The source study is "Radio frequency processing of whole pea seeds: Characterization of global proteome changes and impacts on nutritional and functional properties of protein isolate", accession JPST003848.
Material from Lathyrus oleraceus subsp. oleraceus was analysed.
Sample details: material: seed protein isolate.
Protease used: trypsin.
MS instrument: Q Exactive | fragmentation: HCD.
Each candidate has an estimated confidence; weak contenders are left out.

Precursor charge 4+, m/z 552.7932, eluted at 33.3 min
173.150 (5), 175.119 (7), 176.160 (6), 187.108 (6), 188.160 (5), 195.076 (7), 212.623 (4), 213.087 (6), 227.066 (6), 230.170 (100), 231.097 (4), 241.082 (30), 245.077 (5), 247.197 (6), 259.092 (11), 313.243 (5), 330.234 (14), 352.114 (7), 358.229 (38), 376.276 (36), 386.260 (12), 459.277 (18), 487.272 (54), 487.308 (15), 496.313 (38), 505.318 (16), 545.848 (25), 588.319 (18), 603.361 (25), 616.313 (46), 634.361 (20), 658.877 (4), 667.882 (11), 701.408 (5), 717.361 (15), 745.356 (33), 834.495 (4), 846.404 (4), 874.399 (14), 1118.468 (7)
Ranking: {"[TMT6plex]-QEEEEEDVK[TMT6plex]EEK[TMT6plex]": "99%"}
Molecular formula: C85[13C]12H157N18[15N]3O36
Theoretical neutral mass: 2207.1414 Da
Precursor error: +1.0 ppm
Matched intensity: 88%
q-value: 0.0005
From protein: Cupin type-1 domain-containing protein (KIW84_032049, A0A9D4XTC5)
Precursor neutral mass: 2207.144 Da
Stretches of unproven order: none
Fragment matches: 376.276 y1; 505.318 y2; 634.361 y3; 496.313 y4++; 545.848 y5++; 603.361 y6++; 667.882 y7++; 358.229 b1; 487.272 b2; 616.313 b3; 745.356 b4; 874.399 b5; 1118.468 b7; 487.308 y2-H2O; 658.877 y7-H2O++; 330.234 a1; 459.277 a2; 588.319 a3; 717.361 a4; 846.404 a5; 227.066 ED-H2O internal; 231.097 EE-CO internal; 241.082 EE-H2O internal; 245.077 ED internal; 259.092 EE internal; 701.408 EDVK[TMT6plex] internal; 230.170 intact tag